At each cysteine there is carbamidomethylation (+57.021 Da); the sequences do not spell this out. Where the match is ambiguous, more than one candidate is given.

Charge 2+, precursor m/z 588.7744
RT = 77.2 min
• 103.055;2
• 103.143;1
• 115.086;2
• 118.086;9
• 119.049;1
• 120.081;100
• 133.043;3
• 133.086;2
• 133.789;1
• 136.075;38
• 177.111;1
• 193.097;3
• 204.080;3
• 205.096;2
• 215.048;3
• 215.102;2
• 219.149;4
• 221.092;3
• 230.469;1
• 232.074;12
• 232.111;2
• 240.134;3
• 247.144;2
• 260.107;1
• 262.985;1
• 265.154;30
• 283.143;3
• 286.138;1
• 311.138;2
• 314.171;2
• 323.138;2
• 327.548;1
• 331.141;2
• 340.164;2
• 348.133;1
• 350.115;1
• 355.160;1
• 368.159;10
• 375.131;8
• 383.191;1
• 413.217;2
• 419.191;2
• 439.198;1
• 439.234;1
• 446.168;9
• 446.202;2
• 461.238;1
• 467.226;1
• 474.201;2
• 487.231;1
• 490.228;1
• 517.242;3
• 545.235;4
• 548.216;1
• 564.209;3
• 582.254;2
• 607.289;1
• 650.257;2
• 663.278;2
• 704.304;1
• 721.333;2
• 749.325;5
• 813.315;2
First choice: ACVDVFGYFV (prob. 99%)
Mods: only the fixed ones | Formula: C56H77N11O15S | Explained intensity: 83% | From protein: Uncharacterized protein LOC116294986 (LOC116294986, A0A6P8HTI4) | Position in protein: 178-187 | Measured neutral mass: 1175.534 Da
Fragment annotation:
118.086	y1
120.081	Imm-F
133.043	Imm-C(cam)
136.075	Imm-Y
193.097	int. GY-28
204.080	a2
205.096	int. FG
215.102	int. VD
221.092	int. GY
232.074	b2
232.111	int. CV-28
247.144	y2-18
260.107	int. CV
265.154	y2
283.143	int. YF-28
311.138	int. YF
314.171	int. VDV
331.141	b3
368.159	int. FGY
375.131	int. CVD
419.191	int. DVFG
446.168	b4
461.238	int. VDVF
467.226	y4-18
474.201	int. CVDV
517.242	a5
545.235	b5
721.333	a7
749.325	b7

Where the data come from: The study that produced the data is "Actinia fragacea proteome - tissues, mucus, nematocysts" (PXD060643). This sample is of Actinia fragacea origin. The sample: material: nematocysts; extract: SDT buffer protein extract, trypsin digest. Proteins were cut into peptides with trypsin. Mass spectrometer used: Q Exactive HF.